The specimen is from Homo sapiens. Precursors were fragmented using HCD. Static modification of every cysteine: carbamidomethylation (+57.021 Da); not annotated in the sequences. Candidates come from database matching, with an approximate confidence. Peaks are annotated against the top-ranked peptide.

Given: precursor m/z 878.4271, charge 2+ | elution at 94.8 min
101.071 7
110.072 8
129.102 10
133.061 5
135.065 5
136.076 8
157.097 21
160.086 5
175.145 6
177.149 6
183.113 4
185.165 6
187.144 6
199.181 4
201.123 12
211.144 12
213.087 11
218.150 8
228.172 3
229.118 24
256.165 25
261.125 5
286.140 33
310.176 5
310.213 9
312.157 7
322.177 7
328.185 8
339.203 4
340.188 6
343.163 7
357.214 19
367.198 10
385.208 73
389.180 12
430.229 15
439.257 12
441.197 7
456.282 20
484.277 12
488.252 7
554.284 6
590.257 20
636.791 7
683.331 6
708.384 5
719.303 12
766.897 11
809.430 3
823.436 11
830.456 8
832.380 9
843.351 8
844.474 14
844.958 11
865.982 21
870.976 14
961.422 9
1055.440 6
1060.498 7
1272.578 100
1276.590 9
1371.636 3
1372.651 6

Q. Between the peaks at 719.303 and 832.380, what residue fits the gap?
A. They sit 113.077 apart, and that matches leucine or isoleucine (L/I) (residue mass 113.084).

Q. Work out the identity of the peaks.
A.
m/z 218.150: y2
m/z 430.229: y4
m/z 590.257: y5
m/z 719.303: y6
m/z 832.380: y7
m/z 961.422: y8
m/z 1060.498: y9
m/z 1272.578: y11
m/z 636.791: y11++
m/z 1371.636: y12
m/z 157.097: b2
m/z 256.165: b3
m/z 385.208: b4
m/z 484.277: b5
m/z 201.123: y2-NH3
m/z 367.198: b4-H2O
m/z 129.102: a2
m/z 228.172: a3
m/z 357.214: a4
m/z 456.282: a5
m/z 213.087: int. PD
m/z 229.118: int. VE
m/z 286.140: int. GVE
m/z 310.176: int. VEV-H2O
m/z 312.157: int. VPD
m/z 328.185: int. VEV
m/z 441.197: int. EVPD
m/z 554.284: int. PDVEL

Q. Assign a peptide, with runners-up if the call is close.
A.
- VGVEVPDVELECPDAK | secure

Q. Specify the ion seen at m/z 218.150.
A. That peak, m/z 218.150, is y2: the last 2 residues (AK), charge 1+.

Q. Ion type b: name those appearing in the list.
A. b2, b3, b4 and b5.

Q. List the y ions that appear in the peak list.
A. y2, y4, y5, y6, y7, y8, y9, y11 and y12.

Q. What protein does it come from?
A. Neuroblast differentiation-associated protein AHNAK (AHNAK, Q09666), residues 1889 to 1904.